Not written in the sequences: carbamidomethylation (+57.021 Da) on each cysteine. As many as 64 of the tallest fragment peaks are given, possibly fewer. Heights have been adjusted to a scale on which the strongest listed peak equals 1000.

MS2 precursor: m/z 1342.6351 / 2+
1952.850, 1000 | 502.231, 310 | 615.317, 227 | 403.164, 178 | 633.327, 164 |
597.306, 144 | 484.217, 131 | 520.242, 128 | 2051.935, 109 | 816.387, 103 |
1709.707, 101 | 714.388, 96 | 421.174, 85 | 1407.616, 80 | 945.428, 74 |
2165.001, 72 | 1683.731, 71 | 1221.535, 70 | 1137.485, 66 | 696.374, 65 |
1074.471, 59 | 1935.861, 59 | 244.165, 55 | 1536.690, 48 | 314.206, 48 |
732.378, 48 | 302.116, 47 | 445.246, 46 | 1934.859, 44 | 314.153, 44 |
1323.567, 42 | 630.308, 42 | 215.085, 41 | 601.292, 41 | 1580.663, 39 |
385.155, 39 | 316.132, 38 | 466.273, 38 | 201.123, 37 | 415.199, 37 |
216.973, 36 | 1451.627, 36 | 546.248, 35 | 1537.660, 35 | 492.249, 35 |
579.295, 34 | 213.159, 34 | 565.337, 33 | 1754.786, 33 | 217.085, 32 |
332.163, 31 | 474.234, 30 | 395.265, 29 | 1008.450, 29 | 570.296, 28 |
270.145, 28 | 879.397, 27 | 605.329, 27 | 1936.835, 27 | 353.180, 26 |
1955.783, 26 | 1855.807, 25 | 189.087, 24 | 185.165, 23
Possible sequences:
* STMTVLVPTAFEWFEEWQEEPK | almost certain, 99%
PTMs: none
Monoisotopic mass: 2683.2516 Da
Error: +1.5 ppm
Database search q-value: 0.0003
From protein: All-trans-retinol 13,14-reductase (Retsat, Q8VHE9)
Residues: 457-478
Residues whose order the peaks leave open: S1-T2, M3-T4, T9-A10, F11-E12, Q18-E20, P21-K22
Fragment ions:
185.17	int. VL-CO
189.09	b2
201.12	int. TV
213.16	int. VL
244.17	y2
270.15	int. PTA
302.12	b3-H2O
314.15	int. MTV-H2O
314.21	int. TVL
332.16	int. MTV
403.16	b4-H2O
421.17	b4
445.25	int. MTVL
492.25	a5
502.23	b5-H2O
520.24	b5
605.33	a6
615.32	b6-H2O
630.31	y5
633.33	b6
714.39	b7-H2O
816.39	y6
945.43	y7
1074.47	y8
1221.54	y9
1407.62	y10
1683.73	y12
1855.81	y14
1934.86	y15-H2O
1935.86	y15-H2O isotope
1952.85	y15
2051.94	y16
2165.00	y17

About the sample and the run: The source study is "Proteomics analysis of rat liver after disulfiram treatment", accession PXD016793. Sample organism: Rattus norvegicus. The sample: strain: Sprague-Dawley; material: liver; treatment: disulfiram; dose: 100 mg/kg body weight; medium: standard diet; time: 12 weeks. Proteins were cut into peptides with trypsin. Acquisition details: instrument Q Exactive, fragmentation HCD.